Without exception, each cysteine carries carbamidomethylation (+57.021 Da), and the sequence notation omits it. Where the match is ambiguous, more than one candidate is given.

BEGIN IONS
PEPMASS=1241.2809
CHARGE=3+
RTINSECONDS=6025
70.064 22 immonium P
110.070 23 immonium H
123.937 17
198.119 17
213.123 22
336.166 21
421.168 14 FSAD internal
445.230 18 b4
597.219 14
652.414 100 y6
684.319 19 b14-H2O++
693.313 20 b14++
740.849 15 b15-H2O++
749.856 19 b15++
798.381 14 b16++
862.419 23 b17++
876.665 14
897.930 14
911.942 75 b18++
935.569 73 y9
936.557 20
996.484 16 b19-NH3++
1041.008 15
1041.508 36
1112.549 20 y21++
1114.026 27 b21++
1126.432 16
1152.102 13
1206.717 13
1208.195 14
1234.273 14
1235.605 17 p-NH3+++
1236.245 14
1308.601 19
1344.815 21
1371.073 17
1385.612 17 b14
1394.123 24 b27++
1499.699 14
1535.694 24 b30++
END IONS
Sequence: HAVHPGESMGGPVELPQVWAFSADDGDPSVPGPILR
P(correct): 0.90
Could also be: none found
PTMs: none
Elemental formula: C166H249N45O51S
Calculated monoisotopic mass: 3720.7995 Da
Precursor mass error: +5.7 ppm
Share of listed intensity explained: 63%
Cleavages seen: 9 of 35
Protein match: Membrane protein (aniA, I3R6M2)
Taxon: Haloferax mediterranei
Precursor neutral mass: 3720.821 Da
Stretches of unproven order: H1-H4, P5-E14, W19-F21, S22-D27, P28-V30, P31-R36

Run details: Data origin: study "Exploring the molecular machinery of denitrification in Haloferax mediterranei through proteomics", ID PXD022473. Species sampled: Haloferax mediterranei ATCC 33500. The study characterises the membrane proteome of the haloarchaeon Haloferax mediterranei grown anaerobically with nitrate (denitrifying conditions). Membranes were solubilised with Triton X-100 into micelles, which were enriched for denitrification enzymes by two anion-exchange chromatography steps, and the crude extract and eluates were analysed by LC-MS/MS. Recorded for this sample: strain: R-4 (ATCC 33500); material: membrane fraction (detergent micelles); genotype: wild type; treatment: anaerobic with 50 mM nitrate (denitrifying); time: 6 days anaerobic incubation; medium: 20% salt water with 0.5% yeast extract; extract: Triton X-100 solubilised membrane proteins; method: reversed-phase peptide LC, positive ESI QTOF, Auto MS/MS. For digestion, trypsin was used. Fragmentation was carried out by CID.